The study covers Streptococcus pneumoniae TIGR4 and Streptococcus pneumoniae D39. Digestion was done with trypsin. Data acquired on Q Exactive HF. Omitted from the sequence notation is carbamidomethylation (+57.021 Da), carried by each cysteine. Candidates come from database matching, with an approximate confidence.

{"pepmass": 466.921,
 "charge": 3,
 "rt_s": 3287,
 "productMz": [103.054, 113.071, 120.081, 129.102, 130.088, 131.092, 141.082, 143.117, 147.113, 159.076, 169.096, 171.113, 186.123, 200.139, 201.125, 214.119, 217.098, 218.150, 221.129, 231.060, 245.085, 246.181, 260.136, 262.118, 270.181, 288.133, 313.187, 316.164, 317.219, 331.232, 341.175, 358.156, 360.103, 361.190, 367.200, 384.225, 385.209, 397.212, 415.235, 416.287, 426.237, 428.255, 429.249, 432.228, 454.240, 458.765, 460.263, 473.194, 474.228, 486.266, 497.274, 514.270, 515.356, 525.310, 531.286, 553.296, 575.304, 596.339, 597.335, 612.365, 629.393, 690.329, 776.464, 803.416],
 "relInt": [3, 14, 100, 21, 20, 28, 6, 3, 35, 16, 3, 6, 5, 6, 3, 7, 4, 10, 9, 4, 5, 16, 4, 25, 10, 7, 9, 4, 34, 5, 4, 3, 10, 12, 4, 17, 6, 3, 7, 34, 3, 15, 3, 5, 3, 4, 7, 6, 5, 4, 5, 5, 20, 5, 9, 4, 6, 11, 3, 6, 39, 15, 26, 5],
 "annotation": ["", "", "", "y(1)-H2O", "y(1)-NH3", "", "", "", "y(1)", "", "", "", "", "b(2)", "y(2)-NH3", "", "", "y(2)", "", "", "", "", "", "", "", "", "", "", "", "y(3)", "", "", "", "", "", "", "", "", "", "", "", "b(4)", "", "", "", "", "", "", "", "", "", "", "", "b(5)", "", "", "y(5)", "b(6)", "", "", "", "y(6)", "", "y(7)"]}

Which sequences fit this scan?
AKEVPALDDELAK
Reliability: 0.99
Probably co-isolated: GTFNVVAVK, charge 2, m/z 467.77; its peaks: b(2) 159.076, y(2) 246.181, y(3) 317.219, y(4) 416.287, y(5) 515.356, y(7) 776.464